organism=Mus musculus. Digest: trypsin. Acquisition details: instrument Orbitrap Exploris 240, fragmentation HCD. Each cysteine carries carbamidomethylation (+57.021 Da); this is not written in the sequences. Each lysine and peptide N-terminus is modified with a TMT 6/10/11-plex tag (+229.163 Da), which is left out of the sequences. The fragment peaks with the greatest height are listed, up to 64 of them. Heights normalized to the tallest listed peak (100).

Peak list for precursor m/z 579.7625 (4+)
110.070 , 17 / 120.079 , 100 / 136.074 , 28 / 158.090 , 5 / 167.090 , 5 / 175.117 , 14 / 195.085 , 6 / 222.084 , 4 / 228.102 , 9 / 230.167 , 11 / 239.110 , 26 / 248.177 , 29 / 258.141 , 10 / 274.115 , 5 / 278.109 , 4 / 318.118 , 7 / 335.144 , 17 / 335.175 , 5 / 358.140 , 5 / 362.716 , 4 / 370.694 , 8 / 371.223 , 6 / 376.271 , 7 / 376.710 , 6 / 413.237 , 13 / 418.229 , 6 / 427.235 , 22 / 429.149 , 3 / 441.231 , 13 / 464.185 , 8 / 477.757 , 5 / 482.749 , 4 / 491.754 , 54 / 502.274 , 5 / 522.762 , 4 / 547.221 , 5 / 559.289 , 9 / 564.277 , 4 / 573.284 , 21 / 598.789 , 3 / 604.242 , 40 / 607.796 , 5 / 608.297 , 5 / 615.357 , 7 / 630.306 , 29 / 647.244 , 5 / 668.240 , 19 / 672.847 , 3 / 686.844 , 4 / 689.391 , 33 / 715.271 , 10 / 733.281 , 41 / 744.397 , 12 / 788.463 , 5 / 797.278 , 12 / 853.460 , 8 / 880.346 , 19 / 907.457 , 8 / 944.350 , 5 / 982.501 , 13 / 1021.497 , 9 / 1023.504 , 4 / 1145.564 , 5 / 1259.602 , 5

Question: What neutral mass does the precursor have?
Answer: 2315.021 Da, from (m/z − 1.00728) × 4.

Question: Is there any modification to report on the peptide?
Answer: Yes, it carries oxidation on M14.

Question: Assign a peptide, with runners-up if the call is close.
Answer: THNSALEYNIFEGM[+15.9949]ECR
Confidence in the match: 0.99
Alternatives: -

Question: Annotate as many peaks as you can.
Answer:
175.117: y1
335.144: y2
464.185: y3
668.240: y5
797.278: y6
944.350: y7
335.175: b4++
370.694: b5++
853.460: b6
427.235: b6++
982.501: b7
491.754: b7++
1145.564: b8
573.284: b8++
1259.602: b9
630.306: b9++
686.844: b10++
158.090: y1-NH3
318.118: y2-NH3
547.221: y4-CH4SO
604.242: y5-CH4SO
733.281: y6-CH4SO
880.346: y7-CH4SO
418.229: b6-H2O++
482.749: b7-H2O++
564.277: b8-H2O++
278.109: internal-YN
110.070: imm H
120.079: imm F
136.074: imm Y
230.167: cleaved tag

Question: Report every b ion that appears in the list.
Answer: b4, b5, b6, b7, b8, b9 and b10.